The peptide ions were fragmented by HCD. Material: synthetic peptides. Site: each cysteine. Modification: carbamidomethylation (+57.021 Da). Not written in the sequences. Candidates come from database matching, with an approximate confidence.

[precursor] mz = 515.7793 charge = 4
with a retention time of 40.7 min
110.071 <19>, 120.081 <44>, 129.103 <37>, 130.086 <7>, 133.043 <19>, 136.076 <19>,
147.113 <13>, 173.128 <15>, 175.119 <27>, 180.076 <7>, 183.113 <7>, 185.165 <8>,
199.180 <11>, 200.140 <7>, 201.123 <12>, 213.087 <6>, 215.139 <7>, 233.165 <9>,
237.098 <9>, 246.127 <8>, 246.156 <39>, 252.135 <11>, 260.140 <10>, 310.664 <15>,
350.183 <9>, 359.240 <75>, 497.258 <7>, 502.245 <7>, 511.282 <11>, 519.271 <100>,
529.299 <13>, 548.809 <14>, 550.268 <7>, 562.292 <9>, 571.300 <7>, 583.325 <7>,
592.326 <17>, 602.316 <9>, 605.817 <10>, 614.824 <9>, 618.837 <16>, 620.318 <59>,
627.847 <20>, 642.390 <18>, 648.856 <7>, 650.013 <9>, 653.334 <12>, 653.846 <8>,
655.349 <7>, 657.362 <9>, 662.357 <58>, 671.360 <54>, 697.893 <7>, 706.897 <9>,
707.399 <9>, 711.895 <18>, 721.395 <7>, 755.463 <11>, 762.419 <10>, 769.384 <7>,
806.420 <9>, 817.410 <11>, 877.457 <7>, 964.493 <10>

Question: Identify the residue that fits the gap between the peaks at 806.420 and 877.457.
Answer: A gap of 71.037 fits alanine (A), residue mass 71.037.

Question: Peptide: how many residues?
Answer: Length: 19 residues.

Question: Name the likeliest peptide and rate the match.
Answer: ISAKELLFGHSASVTCLAR 0.99

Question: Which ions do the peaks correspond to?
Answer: 175.119 -> y1+ +R, 246.156 -> y2+ +A, 359.240 -> y3+ +L, 519.271 -> y4+ +C, 260.140 -> y4++, 620.318 -> y5+ +T, 310.664 -> y5++, 806.420 -> y7+ +SV, 877.457 -> y8+ +A, 964.493 -> y9+ +S, 653.334 -> y12++ +FGH, 511.282 -> y14+++ +LL, 201.123 -> b2+ +IS, 529.299 -> b5+ +AKE, 642.390 -> b6+ +L, 755.463 -> b7+ +L, 548.809 -> b10++ +FGH, 592.326 -> b11++ +S, 627.847 -> b12++ +A, 671.360 -> b13++ +S, 502.245 -> y4-NH3+, 602.316 -> y5-H2O+, 183.113 -> b2-H2O+, 583.325 -> b11-H2O++, 618.837 -> b12-H2O++, 662.357 -> b13-H2O++, 711.895 -> b14-H2O++, 762.419 -> b15-H2O++, 173.128 -> a2+, 200.140 -> int AK, 110.071 -> Imm-H, 120.081 -> Imm-F, 133.043 -> Imm-C(cam)

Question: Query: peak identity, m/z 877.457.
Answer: The ion observed at m/z 877.457 is y8+. It represents the last 8 residues (ASVTCLAR), charge 1+.

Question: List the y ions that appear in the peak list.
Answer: y1, y2, y3, y4, y5, y7, y8, y9, y12 and y14.